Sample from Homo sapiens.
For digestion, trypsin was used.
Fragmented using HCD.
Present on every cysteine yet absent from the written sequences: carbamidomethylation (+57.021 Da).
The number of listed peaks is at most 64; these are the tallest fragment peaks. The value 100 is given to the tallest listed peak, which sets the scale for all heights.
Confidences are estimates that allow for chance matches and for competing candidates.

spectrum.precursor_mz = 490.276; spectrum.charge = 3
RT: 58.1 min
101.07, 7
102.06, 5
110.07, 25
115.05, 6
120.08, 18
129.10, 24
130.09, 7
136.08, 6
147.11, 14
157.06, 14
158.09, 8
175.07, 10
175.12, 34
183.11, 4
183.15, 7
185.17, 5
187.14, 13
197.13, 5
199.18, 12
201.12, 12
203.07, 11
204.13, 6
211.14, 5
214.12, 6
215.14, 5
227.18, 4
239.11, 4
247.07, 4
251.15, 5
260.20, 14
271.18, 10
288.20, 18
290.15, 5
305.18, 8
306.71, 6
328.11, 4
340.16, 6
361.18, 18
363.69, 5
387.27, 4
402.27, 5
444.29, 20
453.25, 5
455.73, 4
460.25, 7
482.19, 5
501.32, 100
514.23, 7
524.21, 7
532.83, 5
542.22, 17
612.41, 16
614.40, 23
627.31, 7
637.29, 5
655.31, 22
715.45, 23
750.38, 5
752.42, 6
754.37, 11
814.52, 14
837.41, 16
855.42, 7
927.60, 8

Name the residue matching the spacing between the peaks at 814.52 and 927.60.
Observed 113.08, residue mass 113.08, matched to leucine or isoleucine (L/I).

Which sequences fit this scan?
* SDTTHLVTLGGVLR | 99%

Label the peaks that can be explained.
110.07 [imm H] | 115.05 [int. GG] | 158.09 [y(1)-NH3] | 175.07 [a(2)] | 175.12 [y(1)] | 183.11 [int. VT-H2O] | 187.14 [int. TL-CO] | 197.13 [int. TL-H2O] | 201.12 [int. VT] | 203.07 [b(2)] | 214.12 [int. GGV] | 215.14 [int. TL] | 239.11 [int. TH] | 251.15 [int. HL] | 271.18 [y(2)-NH3] | 288.20 [y(2)] | 340.16 [int. TTH] | 387.27 [y(3)] | 444.29 [y(4)] | 453.25 [int. TTHL] | 501.32 [y(5)] | 514.23 [a(5)] | 524.21 [b(5)-H2O] | 532.83 [y(10)++] | 542.22 [b(5)] | 614.40 [y(6)] | 627.31 [a(6)] | 637.29 [b(6)-H2O] | 655.31 [b(6)] | 715.45 [y(7)] | 754.37 [b(7)] | 814.52 [y(8)] | 837.41 [b(8)-H2O] | 855.42 [b(8)] | 927.60 [y(9)]

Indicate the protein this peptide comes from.
Kelch-like protein 13 (KLHL13, Q9P2N7), residues 337 to 350.

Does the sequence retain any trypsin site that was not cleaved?
No, none.